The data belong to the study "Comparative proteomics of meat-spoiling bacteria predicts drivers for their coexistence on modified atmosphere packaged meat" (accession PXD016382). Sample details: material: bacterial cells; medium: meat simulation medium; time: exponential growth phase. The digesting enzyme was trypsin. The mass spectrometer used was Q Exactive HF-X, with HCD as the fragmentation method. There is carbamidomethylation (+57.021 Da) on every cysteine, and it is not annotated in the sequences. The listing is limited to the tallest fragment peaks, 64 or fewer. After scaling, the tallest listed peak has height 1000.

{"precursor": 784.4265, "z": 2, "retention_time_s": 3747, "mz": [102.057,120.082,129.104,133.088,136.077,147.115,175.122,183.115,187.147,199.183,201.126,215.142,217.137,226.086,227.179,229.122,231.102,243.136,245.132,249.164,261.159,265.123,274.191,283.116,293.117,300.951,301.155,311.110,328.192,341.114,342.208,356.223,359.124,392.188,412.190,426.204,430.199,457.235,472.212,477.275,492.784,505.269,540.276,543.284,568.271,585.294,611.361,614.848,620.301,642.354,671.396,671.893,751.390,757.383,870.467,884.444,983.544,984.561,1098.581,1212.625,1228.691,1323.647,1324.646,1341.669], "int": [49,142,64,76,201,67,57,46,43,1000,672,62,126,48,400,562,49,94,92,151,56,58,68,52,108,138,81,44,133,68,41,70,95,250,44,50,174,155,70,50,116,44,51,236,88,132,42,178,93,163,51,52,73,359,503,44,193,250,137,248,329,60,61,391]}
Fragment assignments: a2 = 199.18, int(DI-CO) = 201.13, int(DI) = 229.12, y8 = 870.47, b2 = 227.18, y12 = 1341.67, y7 = 757.38, y11 = 1212.63, y5 = 543.28, y9 = 983.54, y4 = 430.20, y6 = 642.35, int(DIID) = 457.24, y10 = 1098.58, int(IDV) = 328.19, b5 = 585.29, int(END) = 359.12, int(IE) = 243.14, b5-NH3 = 568.27, y3 = 301.16, int(IEND) = 472.21, b3 = 356.22, int(END-H2O) = 341.11, y1 = 147.12, y1-H2O = 129.10, int(IE-CO) = 215.14, y12-NH3 = 1324.65, imm. E = 102.06, y4-H2O = 412.19, int(DII) = 342.21
Proposed peptide: LIENDIIDVLEN(-nh3)GK - more likely than not, 75%
Measured neutral mass: 1566.838 Da